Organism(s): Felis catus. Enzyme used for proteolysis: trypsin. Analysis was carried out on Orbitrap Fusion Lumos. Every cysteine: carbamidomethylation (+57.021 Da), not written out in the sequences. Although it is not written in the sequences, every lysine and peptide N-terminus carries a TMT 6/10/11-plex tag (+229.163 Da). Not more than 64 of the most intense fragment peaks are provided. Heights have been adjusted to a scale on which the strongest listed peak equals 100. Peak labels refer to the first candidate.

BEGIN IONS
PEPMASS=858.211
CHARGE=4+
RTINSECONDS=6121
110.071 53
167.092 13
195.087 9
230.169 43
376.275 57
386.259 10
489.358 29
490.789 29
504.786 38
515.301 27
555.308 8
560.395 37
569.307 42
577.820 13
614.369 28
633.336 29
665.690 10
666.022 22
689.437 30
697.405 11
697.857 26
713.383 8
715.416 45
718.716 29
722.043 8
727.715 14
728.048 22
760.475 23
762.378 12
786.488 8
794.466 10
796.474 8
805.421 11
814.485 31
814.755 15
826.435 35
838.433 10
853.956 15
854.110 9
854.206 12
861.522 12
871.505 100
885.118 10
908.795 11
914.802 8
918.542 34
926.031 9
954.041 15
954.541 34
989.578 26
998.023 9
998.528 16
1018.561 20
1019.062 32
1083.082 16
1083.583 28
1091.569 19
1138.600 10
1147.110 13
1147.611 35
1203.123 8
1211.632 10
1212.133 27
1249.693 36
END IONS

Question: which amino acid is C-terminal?
K, that is, lysine.

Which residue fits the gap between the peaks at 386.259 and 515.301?
Between the peaks lies a gap of 129.042, matching glutamate (E), for which the residue mass is 129.043.

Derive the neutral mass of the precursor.
Applying (m/z − 1.00728) × 4 yields 3428.815 Da.

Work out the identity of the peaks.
[(110.07, "immonium H"), (167.09, "internal GH-CO"), (195.09, "internal GH"), (230.17, "cleaved tag"), (376.28, "y1"), (386.26, "b2"), (489.36, "y2"), (504.79, "b8^2"), (515.30, "b3"), (560.40, "y3"), (569.31, "b9^2"), (614.37, "b4"), (633.34, "b10^2"), (665.69, "b15^3"), (666.02, "b15^3 M+1"), (689.44, "y4"), (697.41, "b5-H2O"), (697.86, "b11^2"), (715.42, "b5"), (727.72, "b16^3"), (728.05, "b16^3 M+1"), (760.48, "y5"), (762.38, "b12^2"), (786.49, "a6"), (796.47, "b6-H2O"), (814.49, "b6"), (853.96, "precursor-NH3^4"), (854.21, "precursor-NH3^4 M+1"), (861.52, "y6"), (871.51, "b7"), (918.54, "y7"), (954.04, "y14^2"), (989.58, "y8"), (998.02, "b15^2"), (998.53, "b15^2 M+1"), (1018.56, "y15^2"), (1019.06, "y15^2 M+1"), (1083.08, "y16^2"), (1083.58, "y16^2 M+1"), (1138.60, "y17-NH3^2"), (1147.11, "y17^2"), (1203.12, "y18-NH3^2"), (1211.63, "y18^2"), (1212.13, "y18^2 M+1"), (1249.69, "y10")]

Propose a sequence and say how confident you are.
GVEVTVGHEQEEGGKWPYAGTAEAIK
Probability: 99%
Other candidates: -

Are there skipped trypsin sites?
1, located after K15.